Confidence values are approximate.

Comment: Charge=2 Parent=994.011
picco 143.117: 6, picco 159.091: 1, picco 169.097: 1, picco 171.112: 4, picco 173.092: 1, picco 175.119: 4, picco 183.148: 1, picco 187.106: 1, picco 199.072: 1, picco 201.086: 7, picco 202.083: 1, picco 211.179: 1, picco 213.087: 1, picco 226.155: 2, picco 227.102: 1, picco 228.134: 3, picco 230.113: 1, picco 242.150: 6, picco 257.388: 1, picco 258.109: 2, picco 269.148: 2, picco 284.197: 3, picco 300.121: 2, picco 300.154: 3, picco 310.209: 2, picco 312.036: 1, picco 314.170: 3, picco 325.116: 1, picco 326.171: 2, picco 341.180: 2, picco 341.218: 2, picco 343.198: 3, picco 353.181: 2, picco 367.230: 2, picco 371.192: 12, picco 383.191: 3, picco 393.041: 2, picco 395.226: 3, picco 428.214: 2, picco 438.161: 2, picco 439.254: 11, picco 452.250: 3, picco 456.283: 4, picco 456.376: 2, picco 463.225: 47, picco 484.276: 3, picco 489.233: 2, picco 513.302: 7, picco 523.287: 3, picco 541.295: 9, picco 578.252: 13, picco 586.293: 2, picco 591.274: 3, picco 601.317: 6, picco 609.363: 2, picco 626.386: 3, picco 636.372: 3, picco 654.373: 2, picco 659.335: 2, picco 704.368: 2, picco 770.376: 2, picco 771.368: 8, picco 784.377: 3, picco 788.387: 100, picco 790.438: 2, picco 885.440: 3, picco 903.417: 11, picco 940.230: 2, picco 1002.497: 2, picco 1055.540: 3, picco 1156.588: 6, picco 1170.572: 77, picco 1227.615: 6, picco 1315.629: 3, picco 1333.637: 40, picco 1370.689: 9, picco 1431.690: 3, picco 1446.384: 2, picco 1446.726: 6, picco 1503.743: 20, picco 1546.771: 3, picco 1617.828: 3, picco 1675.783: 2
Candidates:
  GIAELGIYPAVDPLDSNSR [99%]
Modifications: none
Molecular formula: C87H139N23O30
Share of listed intensity explained: 77%
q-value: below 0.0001
Observed mass: 1986.007 Da
Order taken from the database: G1-I2, P9-V11, P13-L14, S16-S18
Peaks accounted for: 788.39 [y7+]; 1170.57 [y11+]; 463.23 [y4+]; 1333.64 [y12+]; 1503.74 [y14+]; 578.25 [y5+]; 371.19 [b4+]; 903.42 [y8+]; 541.30 [b6+]; 771.37 [y7-NH3+]; 513.30 [a6+]; 201.09 [int AE]; 1446.73 [y13+]; 143.12 [a2+]; 242.15 [b3+]; 171.11 [b2+]; 456.28 [a5+]; 175.12 [y1+]; 484.28 [b5+]; 383.19 [int PAVD]; 1315.63 [y12-H2O+]; 314.17 [int IAE]; 523.29 [b6-H2O+]; 343.20 [a4+]; 284.20 [int LGI]; 636.37 [b7-H2O+]; 300.15 [int ELG]; 770.38 [y7-H2O+]; 353.18 [b4-H2O+]; 326.17 [int DPL]; 169.10 [int PA]; 213.09 [int DP]; 173.09 [int AE-CO]; 202.08 [int SN]

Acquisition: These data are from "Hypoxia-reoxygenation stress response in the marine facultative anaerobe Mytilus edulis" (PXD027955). Derived from Mytilus edulis. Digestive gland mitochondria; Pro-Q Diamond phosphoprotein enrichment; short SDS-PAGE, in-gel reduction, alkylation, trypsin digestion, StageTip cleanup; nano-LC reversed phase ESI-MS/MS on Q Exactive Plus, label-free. Experimental condition: material: digestive gland mitochondria; extract: phosphoprotein enrichment; treatment: normoxic control. Proteins were subjected to digestion with trypsin.